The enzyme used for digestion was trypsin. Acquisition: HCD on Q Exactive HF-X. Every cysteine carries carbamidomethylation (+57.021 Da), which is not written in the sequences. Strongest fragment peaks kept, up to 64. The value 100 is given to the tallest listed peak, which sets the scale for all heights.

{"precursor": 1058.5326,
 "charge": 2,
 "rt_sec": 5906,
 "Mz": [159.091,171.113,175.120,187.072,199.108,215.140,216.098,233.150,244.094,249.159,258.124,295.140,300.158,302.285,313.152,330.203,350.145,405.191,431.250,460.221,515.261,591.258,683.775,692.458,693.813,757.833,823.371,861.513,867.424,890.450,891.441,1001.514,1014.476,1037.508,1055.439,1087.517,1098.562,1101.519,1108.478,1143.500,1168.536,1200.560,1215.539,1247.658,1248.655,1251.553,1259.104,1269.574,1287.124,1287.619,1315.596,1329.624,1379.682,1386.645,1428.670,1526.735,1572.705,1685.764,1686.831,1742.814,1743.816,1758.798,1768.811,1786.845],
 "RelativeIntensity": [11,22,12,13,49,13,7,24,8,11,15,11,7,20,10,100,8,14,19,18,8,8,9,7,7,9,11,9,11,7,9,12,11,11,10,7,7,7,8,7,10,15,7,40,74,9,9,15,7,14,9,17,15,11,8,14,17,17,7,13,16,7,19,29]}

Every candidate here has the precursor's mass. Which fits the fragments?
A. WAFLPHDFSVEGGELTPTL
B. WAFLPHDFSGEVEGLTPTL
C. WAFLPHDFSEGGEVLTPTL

A, i.e. WAFLPHDFSVEGGELTPTL. Per candidate, the matched b and y ions number 14 for A, 12 for B and 11 for C.

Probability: 90%
Fragment annotation: 159.091: imm(W), 215.140: y2-H2O, 233.150: y2, 244.094: internal EGG, 258.124: b2, 330.203: y3, 350.145: internal PHD, 405.191: b3, 431.250: y4, 867.424: b7, 1014.476: b8, 1101.519: b9, 1200.560: b10, 1329.624: b11, 1386.645: b12, 1572.705: b14, 1685.764: b15, 1768.811: b16-H2O, 1786.845: b16